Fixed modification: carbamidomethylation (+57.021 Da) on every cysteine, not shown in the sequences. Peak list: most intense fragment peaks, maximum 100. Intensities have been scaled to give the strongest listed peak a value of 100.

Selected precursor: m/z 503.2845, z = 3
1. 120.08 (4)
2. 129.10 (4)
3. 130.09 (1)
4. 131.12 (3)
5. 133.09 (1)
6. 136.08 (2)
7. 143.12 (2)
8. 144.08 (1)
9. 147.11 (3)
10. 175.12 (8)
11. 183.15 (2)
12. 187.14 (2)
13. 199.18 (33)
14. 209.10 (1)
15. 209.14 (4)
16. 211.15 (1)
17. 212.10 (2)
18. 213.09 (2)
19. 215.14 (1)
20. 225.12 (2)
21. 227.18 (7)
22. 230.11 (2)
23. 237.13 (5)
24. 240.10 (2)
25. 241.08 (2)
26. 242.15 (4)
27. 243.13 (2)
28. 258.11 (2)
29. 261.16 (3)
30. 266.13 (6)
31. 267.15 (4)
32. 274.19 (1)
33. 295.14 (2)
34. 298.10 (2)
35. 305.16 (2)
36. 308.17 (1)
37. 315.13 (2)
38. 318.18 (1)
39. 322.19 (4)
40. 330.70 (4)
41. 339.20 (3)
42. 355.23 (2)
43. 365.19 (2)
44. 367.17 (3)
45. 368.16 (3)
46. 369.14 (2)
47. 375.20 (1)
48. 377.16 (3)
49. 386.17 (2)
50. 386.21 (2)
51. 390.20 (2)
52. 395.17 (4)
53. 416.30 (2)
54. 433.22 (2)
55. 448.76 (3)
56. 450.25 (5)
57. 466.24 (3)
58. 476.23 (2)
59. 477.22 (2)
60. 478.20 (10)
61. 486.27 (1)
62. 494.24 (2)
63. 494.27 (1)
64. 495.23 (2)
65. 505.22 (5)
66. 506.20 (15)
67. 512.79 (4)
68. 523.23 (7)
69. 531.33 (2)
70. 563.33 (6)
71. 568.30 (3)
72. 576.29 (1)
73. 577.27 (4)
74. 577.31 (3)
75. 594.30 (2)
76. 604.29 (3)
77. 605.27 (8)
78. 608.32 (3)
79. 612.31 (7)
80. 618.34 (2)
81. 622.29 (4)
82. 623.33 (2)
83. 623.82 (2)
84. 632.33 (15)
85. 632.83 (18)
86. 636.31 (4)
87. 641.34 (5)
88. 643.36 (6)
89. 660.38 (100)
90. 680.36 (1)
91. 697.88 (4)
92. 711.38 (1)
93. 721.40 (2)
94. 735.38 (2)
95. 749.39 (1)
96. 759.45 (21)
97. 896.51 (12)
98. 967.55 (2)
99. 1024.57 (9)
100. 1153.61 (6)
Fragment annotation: 175.12 (y1+), 322.19 (y2+), 450.25 (y3+), 563.33 (y4+), 660.38 (y5+), 330.70 (y5++), 759.45 (y6+), 896.51 (y7+), 448.76 (y7++), 967.55 (y8+), 1024.57 (y9+), 512.79 (y9++), 1153.61 (y10+), 577.31 (y10++), 641.34 (y11++), 697.88 (y12++), 227.18 (b2+), 355.23 (b3+), 749.39 (b7+), 375.20 (b7++), 305.16 (y2-NH3+), 433.22 (y3-NH3+), 643.36 (y5-NH3+), 568.30 (y10-H2O++), 632.33 (y11-H2O++), 632.83 (y11-NH3++), 199.18 (a2+), 721.40 (a7+), 183.15 (int(PL-CO)), 209.10 (int(AH)), 209.14 (int(HV-CO)), 211.15 (int(PL)), 230.11 (int(QE-CO)), 237.13 (int(HV)), 240.10 (int(QE-H2O)), 242.15 (int(LQ)), 258.11 (int(QE)), 266.13 (int(GAH)), 308.17 (int(AHV)), 315.13 (int(QEG)), 339.20 (int(PLQ)), 365.19 (int(GAHV)), 386.17 (int(QEGA)), 395.17 (int(EGAH)), 486.27 (int(PLQF)), 120.08 (Imm-F)
Sequence: LLQEGAHVPLQFR
Probability correct: 0.99
Runners-up: -
Monoisotopic mass: 1506.8307 Da
Intensity explained: 68%
Precursor neutral mass: 1506.832 Da
Residues the ladder does not order: none

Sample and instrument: This one is from Homo sapiens. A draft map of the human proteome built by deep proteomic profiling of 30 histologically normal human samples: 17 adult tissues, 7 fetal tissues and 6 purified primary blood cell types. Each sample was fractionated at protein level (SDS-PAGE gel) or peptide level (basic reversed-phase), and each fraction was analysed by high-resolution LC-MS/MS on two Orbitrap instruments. The sample: clinical group: histologically normal; time: fetal; material: gut; extract: basic reversed-phase peptide fractionation; method: basic reversed-phase fractionation, LTQ Orbitrap Elite; fraction: 14. Acquired with HCD fragmentation.